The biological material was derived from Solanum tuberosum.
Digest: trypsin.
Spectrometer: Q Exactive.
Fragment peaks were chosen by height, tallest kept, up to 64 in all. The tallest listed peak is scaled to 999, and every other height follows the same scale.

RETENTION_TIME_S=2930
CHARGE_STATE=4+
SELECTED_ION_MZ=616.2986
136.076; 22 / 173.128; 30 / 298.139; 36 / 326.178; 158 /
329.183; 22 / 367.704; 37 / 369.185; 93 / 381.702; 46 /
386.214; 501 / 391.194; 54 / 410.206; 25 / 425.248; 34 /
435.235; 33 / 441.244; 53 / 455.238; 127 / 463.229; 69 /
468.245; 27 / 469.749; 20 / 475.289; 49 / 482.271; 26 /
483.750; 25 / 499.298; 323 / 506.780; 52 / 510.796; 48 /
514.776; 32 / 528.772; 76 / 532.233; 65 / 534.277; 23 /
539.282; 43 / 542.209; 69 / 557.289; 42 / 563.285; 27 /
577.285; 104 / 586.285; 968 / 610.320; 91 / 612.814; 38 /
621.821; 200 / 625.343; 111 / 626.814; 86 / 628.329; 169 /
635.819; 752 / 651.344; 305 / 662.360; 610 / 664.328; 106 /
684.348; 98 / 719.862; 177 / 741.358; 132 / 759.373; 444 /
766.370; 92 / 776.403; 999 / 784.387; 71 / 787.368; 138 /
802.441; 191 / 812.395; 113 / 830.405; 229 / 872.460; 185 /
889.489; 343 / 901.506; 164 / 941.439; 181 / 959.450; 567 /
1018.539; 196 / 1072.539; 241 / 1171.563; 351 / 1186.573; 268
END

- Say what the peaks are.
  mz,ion
326.178,y3 +HLG
425.248,y4 +V
651.344,y6 +PE
766.370,y7 +D
625.343,b5
381.702,b6 2+ +H
455.238,b7 2+ +F
528.772,b8 2+ +F
1171.563,b9 +D
586.285,b9 2+
391.194,b9 3+
635.819,b10 2+ +V
684.348,b11 2+ +P
719.862,b12 2+ +A
784.387,b13 2+ +E
577.285,b9-H2O 2+
626.814,b10-H2O 2+
298.139,internal-PAE
463.229,internal-PEVH
542.209,internal-PAEED

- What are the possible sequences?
  RKPQDHFFDVPAEEDPEVHLG (high, 99%)

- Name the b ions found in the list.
  b5, b6, b7, b8, b9, b10, b11, b12 and b13.

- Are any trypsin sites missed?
  The count is 1, after R1.

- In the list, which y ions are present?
  y3, y4, y6 and y7.

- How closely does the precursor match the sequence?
  theoretical_mz=616.2988; error=-0.4 ppm.